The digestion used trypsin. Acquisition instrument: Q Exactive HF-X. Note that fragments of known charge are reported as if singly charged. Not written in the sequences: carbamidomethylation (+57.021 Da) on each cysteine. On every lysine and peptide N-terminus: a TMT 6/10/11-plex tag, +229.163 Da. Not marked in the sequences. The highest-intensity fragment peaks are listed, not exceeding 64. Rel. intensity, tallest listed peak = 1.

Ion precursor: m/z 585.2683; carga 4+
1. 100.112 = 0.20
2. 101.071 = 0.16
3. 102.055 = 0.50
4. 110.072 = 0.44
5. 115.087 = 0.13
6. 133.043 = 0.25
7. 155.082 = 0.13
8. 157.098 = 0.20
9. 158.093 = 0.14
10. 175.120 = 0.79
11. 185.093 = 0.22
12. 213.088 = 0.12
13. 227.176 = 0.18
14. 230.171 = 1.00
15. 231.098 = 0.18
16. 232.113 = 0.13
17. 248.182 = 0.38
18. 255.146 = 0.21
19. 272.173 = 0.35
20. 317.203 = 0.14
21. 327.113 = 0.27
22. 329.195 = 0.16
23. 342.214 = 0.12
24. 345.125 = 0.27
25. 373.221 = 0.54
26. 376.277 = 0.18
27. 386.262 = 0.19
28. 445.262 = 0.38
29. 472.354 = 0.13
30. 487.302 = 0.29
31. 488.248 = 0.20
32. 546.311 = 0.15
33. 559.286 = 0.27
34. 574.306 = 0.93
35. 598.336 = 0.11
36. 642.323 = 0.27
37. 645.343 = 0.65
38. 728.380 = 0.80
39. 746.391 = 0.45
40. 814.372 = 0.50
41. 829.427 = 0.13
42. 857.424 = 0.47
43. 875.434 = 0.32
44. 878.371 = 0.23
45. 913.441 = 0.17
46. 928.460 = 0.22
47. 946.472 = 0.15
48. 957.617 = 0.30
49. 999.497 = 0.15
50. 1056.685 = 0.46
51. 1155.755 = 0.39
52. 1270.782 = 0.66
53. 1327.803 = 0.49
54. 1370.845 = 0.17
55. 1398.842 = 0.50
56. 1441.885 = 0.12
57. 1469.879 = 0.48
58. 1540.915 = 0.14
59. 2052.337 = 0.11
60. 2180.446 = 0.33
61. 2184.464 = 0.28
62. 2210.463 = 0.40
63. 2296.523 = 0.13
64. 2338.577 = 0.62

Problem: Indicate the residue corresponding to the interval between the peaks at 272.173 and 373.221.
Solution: Taking the difference yields 101.048, in agreement with threonine (T), residue mass 101.048.

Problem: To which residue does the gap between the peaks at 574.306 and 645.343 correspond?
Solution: Between the peaks lies a gap of 71.037, matching alanine (A), for which the residue mass is 71.037.

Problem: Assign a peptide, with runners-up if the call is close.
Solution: SQEATEAAPSCVGDM(+15.99)ADTPR
Certainty: 0.99
Next best: none

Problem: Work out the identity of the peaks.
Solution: [(101.071, "imm(Q)"), (102.055, "imm(E)"), (133.043, "imm(C(cam))"), (158.093, "y1-NH3"), (175.120, "y1"), (230.171, "tag ion"), (255.146, "y2-NH3"), (272.173, "y2"), (317.203, "b1"), (327.113, "internal-PSC-H2O"), (345.125, "internal-PSC"), (373.221, "y3"), (445.262, "b2"), (488.248, "y4"), (546.311, "a3"), (559.286, "y5"), (574.306, "b3"), (642.323, "y6-CH4SO"), (645.343, "b4"), (728.380, "b5-H2O"), (746.391, "b5"), (814.372, "y8-CH4SO"), (857.424, "b6-H2O"), (875.434, "b6"), (878.371, "y8"), (913.441, "y9-CH4SO"), (928.460, "b7-H2O"), (946.472, "b7"), (999.497, "b8-H2O")]

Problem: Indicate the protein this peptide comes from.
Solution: Septin-9 (SEPTIN9, Q9UHD8), residues 238 to 257.

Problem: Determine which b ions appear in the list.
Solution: b1, b2, b3, b4, b5, b6 and b7.